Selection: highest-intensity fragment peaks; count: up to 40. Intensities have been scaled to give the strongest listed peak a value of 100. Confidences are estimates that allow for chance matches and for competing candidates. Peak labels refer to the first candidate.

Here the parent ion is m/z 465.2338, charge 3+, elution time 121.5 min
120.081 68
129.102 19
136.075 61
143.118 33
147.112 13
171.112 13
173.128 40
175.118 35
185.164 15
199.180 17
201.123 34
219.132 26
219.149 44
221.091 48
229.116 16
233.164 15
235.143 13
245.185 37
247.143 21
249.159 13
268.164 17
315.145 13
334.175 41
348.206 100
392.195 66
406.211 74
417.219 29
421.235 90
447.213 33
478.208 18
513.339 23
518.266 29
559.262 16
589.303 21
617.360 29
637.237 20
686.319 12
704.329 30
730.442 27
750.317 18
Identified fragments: 136.075 Y immonium; 175.118 y1; 704.329 y6; 518.266 y4; 417.219 y3; 589.303 y5; 478.208 b3; 559.262 b4-H2O; 315.145 b2; 686.319 y6-H2O
Best match: QWYVIDATNQR
Probability: 99%
Alternative assignments: nothing close
PTMs: none | Theoretical neutral mass: 1392.6786 Da | Explained intensity: 21% | Backbone bonds with an ion: 7 of 10 | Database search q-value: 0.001

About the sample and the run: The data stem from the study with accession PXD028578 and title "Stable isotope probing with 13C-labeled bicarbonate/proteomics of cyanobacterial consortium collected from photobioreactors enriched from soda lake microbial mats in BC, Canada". Derived from Phormidium sp. OSCR. Sample details: material: cell pellet; treatment: 13C-bicarbonate (2% 13C); setting: stirred photobioreactor, 16:8 h light:dark. The proteins were cleaved with trypsin. Which instrument and fragmentation? Q Exactive and HCD.